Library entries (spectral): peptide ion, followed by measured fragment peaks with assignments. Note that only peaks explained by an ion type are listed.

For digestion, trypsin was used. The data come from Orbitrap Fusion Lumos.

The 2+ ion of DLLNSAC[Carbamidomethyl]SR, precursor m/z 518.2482
158.092 | 40 "y1-NH3"
175.119 | 92 "y1"
201.123 | 790 "a2"
202.082 | 20 "NS internal"
211.106 | 21 "b2-H2O"
228.134 | 54 "LN internal"
229.118 | 402 "b2"
245.124 | 76 "y2-NH3"
262.151 | 46 "y2"
338.644 | 15 "y6-H2O(2+)"
342.202 | 37 "b3"
395.186 | 18 "y7-H2O(2+)"
405.153 | 37 "y3-NH3"
422.181 | 108 "y3"
493.218 | 168 "y4"
562.239 | 17 "y5-H2O"
580.250 | 443 "y5"
676.283 | 60 "y6-H2O"
677.267 | 191 "y6-NH3"
694.292 | 999 "y6"
789.361 | 17 "y7-H2O"
790.350 | 152 "y7-NH3"
807.376 | 511 "y7"
Confidence: 99%

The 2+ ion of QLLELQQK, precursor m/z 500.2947
101.071 | 169 "a1"
129.102 | 225 "y1-H2O"
130.086 | 121 "y1-NH3"
147.113 | 184 "y1"
214.155 | 543 "a2"
215.138 | 99 "LE-CO internal"
224.139 | 325 "b2-H2O"
225.122 | 123 "b2-NH3"
242.149 | 265 "b2"
243.133 | 310 "LE internal"
257.124 | 83 "QQ internal"
257.160 | 179 "y2-H2O"
258.144 | 316 "y2-NH3"
275.171 | 300 "y2"
337.222 | 109 "b3-H2O"
338.207 | 188 "b3-NH3"
385.218 | 207 "y3-H2O"
386.202 | 313 "y3-NH3"
403.230 | 172 "y3"
466.265 | 262 "b4-H2O"
467.254 | 112 "b4-NH3"
516.313 | 712 "y4"
579.348 | 231 "b5-H2O"
627.345 | 201 "y5-H2O"
645.355 | 820 "y5"
707.406 | 262 "b6-H2O"
741.413 | 92 "y6-NH3"
758.439 | 999 "y6"
835.463 | 117 "b7-H2O"
871.525 | 117 "y7"
Confidence: 99%

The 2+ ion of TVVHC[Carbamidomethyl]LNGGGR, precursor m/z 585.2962
110.071 | 160 "H immonium"
173.128 | 251 "a2"
175.118 | 19 "y1"
201.123 | 216 "b2"
209.139 | 31 "VH-CO internal"
237.134 | 104 "VH internal"
298.096 | 44 "HC[Carbamidomethyl] internal"
300.192 | 18 "b3"
346.183 | 31 "y4"
397.164 | 19 "VHC[Carbamidomethyl] internal"
409.255 | 29 "a4"
437.250 | 43 "b4"
443.198 | 15 "y5-NH3"
460.225 | 88 "y5"
476.727 | 18 "y9-NH3(2+)"
569.282 | 11 "a5"
573.308 | 191 "y6"
576.785 | 20 "precursor-NH3(2+)"
597.280 | 25 "b5"
716.314 | 30 "y7-NH3"
733.339 | 620 "y7"
853.369 | 25 "y8-NH3"
870.397 | 999 "y8"
969.465 | 455 "y9"
1068.535 | 29 "y10"
Confidence: 99%

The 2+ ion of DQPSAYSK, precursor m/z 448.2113
129.102 | 46 "y1-H2O"
130.086 | 26 "y1-NH3"
136.075 | 35 "Y immonium"
147.113 | 53 "y1"
157.097 | 19 "PS-CO internal"
167.081 | 32 "PS-H2O internal"
185.092 | 51 "PS internal"
216.098 | 34 "a2"
216.134 | 36 "y2-H2O"
226.082 | 84 "b2-H2O"
227.066 | 198 "b2-NH3"
234.145 | 152 "y2"
238.118 | 111 "PSA-H2O internal"
244.092 | 216 "b2"
256.129 | 212 "PSA internal"
322.138 | 39 "SAY internal"
397.207 | 189 "y3"
419.193 | 106 "PSAY internal"
468.245 | 134 "y4"
506.224 | 53 "PSAYS internal"
537.266 | 35 "y5-H2O"
555.276 | 237 "y5"
634.318 | 81 "y6-H2O"
652.329 | 999 "y6"
763.360 | 37 "y7-NH3"
Confidence: 99%